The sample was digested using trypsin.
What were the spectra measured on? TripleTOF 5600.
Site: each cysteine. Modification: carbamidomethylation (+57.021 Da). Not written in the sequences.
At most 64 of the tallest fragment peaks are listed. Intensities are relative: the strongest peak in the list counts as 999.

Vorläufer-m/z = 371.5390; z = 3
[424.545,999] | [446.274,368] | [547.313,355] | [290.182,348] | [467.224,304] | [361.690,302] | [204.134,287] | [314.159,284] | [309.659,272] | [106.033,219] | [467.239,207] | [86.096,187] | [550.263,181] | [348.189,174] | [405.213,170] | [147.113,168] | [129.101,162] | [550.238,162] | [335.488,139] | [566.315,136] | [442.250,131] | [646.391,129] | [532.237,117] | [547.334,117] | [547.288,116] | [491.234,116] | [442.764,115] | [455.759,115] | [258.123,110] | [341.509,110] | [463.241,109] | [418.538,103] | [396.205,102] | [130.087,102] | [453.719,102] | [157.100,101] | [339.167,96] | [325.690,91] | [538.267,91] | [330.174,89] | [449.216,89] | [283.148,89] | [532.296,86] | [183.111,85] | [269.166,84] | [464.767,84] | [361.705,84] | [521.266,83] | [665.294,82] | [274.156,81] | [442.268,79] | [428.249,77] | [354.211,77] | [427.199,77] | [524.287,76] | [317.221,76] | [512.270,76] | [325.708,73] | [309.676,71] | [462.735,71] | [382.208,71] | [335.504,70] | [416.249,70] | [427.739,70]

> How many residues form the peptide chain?
11 amino acid residues.

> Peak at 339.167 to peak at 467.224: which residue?
The residue matching the gap of 128.057 is glutamine (Q), residue mass 128.059.

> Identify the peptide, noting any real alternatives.
SPPGQVTEAVK
Confidence in the match: 0.98

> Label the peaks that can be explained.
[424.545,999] none | [446.274,368] none | [547.313,355] y5 | [290.182,348] none | [467.224,304] b5 | [361.690,302] none | [204.134,287] none | [314.159,284] none | [309.659,272] none | [106.033,219] none | [467.239,207] none | [86.096,187] none | [550.263,181] none | [348.189,174] none | [405.213,170] none | [147.113,168] y1 | [129.101,162] y1-18 | [550.238,162] none | [335.488,139] none | [566.315,136] none | [442.250,131] none | [646.391,129] none | [532.237,117] none | [547.334,117] none | [547.288,116] none | [491.234,116] none | [442.764,115] none | [455.759,115] y9-18^2 | [258.123,110] none | [341.509,110] none | [463.241,109] none | [418.538,103] none | [396.205,102] none | [130.087,102] y1-17 | [453.719,102] none | [157.100,101] a2 | [339.167,96] b4 | [325.690,91] none | [538.267,91] none | [330.174,89] none | [449.216,89] b5-18 | [283.148,89] none | [532.296,86] none | [183.111,85] none | [269.166,84] none | [464.767,84] y9^2 | [361.705,84] none | [521.266,83] none | [665.294,82] none | [274.156,81] y5^2 | [442.268,79] none | [428.249,77] y4-18 | [354.211,77] none | [427.199,77] none | [524.287,76] none | [317.221,76] y3 | [512.270,76] none | [325.708,73] none | [309.676,71] none | [462.735,71] none | [382.208,71] none | [335.504,70] none | [416.249,70] none | [427.739,70] none

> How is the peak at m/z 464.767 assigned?
That's y9^2 at m/z 464.767, in other words the last 9 residues (PGQVTEAVK), charge 2+.

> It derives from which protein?
Aldo-keto reductase family 1 member B1 (AKR1B1, P15121), residues 23 to 33.

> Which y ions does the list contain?
y1, y3, y5 and y9.